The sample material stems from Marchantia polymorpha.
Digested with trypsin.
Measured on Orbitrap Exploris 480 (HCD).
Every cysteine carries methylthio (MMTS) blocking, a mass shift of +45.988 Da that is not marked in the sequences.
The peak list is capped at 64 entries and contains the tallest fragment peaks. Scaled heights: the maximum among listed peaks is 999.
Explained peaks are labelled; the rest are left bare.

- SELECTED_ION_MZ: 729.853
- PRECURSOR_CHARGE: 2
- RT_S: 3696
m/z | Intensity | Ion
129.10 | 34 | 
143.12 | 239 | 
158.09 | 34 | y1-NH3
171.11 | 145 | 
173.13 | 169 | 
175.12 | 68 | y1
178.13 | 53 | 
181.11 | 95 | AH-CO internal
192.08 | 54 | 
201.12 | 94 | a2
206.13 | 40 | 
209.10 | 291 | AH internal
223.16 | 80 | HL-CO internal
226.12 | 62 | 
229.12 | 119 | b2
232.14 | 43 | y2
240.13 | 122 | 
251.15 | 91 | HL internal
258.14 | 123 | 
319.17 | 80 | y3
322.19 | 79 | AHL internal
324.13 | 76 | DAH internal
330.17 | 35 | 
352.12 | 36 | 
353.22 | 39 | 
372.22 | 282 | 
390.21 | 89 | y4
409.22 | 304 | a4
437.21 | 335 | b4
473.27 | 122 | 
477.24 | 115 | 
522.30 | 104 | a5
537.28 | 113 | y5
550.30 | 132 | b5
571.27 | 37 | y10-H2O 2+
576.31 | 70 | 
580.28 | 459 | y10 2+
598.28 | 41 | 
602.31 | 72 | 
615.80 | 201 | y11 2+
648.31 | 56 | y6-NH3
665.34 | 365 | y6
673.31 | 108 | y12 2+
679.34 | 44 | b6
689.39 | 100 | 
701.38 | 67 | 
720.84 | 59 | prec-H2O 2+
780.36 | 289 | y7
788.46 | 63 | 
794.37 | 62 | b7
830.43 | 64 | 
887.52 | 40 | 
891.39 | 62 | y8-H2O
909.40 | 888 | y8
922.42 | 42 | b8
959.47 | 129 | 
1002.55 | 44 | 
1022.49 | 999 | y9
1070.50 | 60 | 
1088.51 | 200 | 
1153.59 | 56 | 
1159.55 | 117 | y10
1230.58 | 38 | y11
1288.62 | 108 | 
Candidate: LDAHLEDQFASGR
Match probability: 0.99
Elemental formula: C62H95N19O22 | Share of listed intensity explained: 69% | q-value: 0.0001 | Protein's organism: Marchantia polymorpha | Neutral mass: 1457.691 Da | Residues the ladder does not order: none
Likely interfering peptide: AVSIEEEVETPQK, charge 2, m/z 729.87; its peaks: 171.11 = b2, 258.14 = b3, 372.22 = y3, 473.27 = y4, 602.31 = y5, 701.38 = y6, 830.43 = y7, 959.47 = y8, 1088.51 = y9, 1288.62 = y11